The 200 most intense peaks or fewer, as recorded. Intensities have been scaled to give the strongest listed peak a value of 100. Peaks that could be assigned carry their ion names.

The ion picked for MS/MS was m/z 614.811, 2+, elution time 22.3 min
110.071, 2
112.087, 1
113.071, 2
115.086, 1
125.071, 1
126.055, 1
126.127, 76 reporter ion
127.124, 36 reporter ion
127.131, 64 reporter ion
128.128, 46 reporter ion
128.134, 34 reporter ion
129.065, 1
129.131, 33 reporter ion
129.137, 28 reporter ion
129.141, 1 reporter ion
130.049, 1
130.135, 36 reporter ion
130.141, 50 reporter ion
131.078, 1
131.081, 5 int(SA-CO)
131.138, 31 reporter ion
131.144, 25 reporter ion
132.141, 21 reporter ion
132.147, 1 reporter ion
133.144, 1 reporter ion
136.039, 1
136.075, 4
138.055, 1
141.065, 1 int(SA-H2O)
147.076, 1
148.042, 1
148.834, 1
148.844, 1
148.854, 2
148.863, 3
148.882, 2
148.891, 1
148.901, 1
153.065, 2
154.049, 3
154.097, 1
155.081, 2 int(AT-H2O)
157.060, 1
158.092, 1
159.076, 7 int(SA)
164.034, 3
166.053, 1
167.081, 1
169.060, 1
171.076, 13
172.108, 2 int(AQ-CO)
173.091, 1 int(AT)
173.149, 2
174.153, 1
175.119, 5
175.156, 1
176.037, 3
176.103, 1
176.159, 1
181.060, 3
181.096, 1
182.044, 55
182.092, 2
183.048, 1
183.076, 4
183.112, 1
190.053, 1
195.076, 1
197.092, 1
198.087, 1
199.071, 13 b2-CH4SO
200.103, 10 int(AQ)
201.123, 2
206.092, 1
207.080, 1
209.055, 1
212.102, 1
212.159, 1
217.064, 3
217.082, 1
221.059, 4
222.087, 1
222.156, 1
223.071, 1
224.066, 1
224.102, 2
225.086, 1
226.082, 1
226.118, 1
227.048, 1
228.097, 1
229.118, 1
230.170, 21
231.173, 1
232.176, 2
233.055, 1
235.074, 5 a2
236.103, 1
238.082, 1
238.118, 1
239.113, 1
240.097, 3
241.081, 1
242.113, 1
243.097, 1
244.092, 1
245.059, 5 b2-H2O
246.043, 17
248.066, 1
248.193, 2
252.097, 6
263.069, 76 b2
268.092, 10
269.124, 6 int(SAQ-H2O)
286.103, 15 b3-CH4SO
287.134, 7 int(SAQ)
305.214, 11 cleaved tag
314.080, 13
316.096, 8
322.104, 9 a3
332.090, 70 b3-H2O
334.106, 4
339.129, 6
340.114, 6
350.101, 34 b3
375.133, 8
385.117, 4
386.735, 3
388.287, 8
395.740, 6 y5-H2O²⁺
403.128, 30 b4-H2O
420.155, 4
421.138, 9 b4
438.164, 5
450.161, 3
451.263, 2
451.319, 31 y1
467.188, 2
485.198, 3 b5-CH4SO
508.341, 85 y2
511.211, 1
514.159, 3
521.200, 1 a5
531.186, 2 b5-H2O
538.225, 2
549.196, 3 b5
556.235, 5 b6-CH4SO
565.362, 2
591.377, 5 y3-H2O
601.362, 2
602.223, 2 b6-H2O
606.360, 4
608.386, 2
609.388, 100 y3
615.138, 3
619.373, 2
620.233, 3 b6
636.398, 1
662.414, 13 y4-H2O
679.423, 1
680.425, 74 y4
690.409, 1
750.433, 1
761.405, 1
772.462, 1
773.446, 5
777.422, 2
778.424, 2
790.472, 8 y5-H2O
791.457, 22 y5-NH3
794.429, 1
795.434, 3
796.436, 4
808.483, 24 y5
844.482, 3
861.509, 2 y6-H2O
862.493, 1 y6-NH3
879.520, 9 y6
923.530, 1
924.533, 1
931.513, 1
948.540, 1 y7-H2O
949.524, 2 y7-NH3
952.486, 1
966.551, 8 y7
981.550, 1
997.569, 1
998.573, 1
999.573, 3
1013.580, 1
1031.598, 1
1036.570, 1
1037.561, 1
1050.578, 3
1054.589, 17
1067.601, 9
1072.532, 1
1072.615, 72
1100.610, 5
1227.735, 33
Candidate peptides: {"DM[+15.9949]SAQATGK[+304.2071]": "99%"}
Elemental formula: C43[13C]7H86N12[15N]2O19S; Calculated mass: 1227.6090 Da; Intensity explained: 71%; Backbone bonds with an ion: 7 of 8

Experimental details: The specimen is from Mus musculus. Sample conditions: material: chondrocytes; extract: total protein (unenriched); fraction: 10. Enzymatic digestion was performed using trypsin. Note that the instrument was Orbitrap Fusion Lumos.